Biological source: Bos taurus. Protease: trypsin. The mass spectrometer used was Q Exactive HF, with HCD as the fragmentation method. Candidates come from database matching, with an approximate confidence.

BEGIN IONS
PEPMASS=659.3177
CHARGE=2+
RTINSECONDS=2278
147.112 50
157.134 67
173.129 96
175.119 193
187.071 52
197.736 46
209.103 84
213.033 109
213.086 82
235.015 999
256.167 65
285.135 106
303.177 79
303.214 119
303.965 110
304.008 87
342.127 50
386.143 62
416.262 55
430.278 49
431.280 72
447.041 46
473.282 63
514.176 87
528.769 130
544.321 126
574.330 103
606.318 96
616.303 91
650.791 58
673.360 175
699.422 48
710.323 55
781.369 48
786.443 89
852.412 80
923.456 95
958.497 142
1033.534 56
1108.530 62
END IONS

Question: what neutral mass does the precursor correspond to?
1316.621 Da; that is (m/z − 1.00728) times 2.

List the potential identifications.
ETEGDLEQLQR (confidence 0.99)

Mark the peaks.
175.119,y(1)
673.360,y(5)
958.497,y(8)
544.321,y(4)
786.443,y(6)
514.176,b(5)-H2O
213.086,b(2)-H2O
303.177,y(2)
416.262,y(3)
342.127,b(3)-H2O

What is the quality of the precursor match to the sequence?
Using the theoretical m/z of 659.3177, one obtains an error of 0.0 ppm.